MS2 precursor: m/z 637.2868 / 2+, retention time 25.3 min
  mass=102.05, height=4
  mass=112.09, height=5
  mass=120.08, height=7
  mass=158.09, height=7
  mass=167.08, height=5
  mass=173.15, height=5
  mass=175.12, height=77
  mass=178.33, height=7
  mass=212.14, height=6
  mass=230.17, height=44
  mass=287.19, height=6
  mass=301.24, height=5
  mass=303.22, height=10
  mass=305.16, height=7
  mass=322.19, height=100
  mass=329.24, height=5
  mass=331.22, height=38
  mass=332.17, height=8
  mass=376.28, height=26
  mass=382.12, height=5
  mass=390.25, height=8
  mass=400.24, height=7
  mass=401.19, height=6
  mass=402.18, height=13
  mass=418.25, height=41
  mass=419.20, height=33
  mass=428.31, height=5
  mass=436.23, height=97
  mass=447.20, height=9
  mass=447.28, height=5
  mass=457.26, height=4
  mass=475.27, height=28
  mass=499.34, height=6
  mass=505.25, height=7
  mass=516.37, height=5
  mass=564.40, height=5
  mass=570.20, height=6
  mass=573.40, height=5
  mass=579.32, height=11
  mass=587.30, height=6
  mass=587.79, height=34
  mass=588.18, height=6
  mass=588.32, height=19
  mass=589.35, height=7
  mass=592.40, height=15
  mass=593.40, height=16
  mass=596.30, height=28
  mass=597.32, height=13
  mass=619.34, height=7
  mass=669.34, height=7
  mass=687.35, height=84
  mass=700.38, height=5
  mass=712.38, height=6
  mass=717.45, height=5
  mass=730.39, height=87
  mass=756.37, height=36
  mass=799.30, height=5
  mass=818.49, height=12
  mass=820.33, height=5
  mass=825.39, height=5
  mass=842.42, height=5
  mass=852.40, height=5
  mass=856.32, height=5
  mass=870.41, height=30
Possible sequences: {"(tmt)-TSGPDC(triox)NFR": "good, 90%"}
PTMs: a TMT 6/10/11-plex tag on the N-terminus and trioxidation on C6; Monoisotopic mass: 1272.5608 Da; Intensity explained: 56%; Bonds covered: 7 of 8; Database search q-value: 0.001; Protein: Titin (Ttn, A2ASS6); Residues: 16025-16033; Organism: Mus musculus; Precursor neutral mass: 1272.559 Da
Fragment matches:
- immonium R-NH3, 112.09
- immonium F, 120.08
- y1-NH3, 158.09
- y1, 175.12
- cleaved tag, 230.17
- a1, 303.22
- y2-NH3, 305.16
- y2, 322.19
- b1, 331.22
- a2, 390.25
- b2-H2O, 400.24
- b2, 418.25
- y3-NH3, 419.20
- y3, 436.23
- a3, 447.28
- b3-H2O, 457.26
- b3, 475.27
- y4-NH3, 570.20
- b5-H2O, 669.34
- b5, 687.35
- y6, 799.30
- b6-H2O, 820.33
- y7, 856.32

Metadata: The sample derives from Mus musculus. Recorded for this sample: strain: C57BL/6J; material: quadriceps muscle; extract: TiO2 phosphopeptide enrichment (acetyl-lysine flow-through); sex: female; mixed groups: young, aged, aged + Corylin, pooled reference. The enzyme used for digestion was trypsin. MS/MS acquired on Orbitrap Fusion Lumos.